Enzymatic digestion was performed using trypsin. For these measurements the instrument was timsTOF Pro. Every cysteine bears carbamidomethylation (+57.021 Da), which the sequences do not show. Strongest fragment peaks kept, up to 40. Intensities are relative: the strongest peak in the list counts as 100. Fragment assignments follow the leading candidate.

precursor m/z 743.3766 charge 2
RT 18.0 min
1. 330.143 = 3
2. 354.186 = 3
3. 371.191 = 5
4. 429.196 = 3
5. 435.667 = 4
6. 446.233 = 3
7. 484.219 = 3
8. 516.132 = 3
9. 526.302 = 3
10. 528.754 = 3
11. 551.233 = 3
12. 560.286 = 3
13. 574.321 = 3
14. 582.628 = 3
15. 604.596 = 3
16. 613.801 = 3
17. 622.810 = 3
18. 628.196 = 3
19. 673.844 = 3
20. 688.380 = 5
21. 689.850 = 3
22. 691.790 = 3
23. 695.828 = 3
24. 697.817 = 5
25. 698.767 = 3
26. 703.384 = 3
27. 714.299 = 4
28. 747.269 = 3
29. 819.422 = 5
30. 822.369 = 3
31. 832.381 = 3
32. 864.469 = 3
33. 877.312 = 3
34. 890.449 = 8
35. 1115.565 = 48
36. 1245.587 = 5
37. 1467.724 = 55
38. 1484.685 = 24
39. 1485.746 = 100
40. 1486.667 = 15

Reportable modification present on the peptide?
No modification to report.

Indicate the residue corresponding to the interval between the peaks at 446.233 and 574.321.
The spacing comes out at 128.088. That corresponds to lysine (K), residue mass 128.095.

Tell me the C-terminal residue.
R (arginine).

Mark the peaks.
y4 446.233; y5 +K 574.321; y6 +N 688.380; y7 +M 819.422; y8 +A 890.449; y10 +PQ 1115.565; y11++ +E 622.810; b3 +QIE 371.191; y11-H2O++ 613.801; b10-H2O++ 560.286; precursor 1485.746

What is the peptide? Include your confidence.
QIEPQAMNKPSSR, 0.99

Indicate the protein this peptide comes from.
Histidine phosphotransferase ChpT (chpT, A0A0H3CDR5), residues 115 to 127.

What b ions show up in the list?
b3.

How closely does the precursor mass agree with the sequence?
Compared with the calculated m/z (743.3776), the error amounts to -1.3 ppm.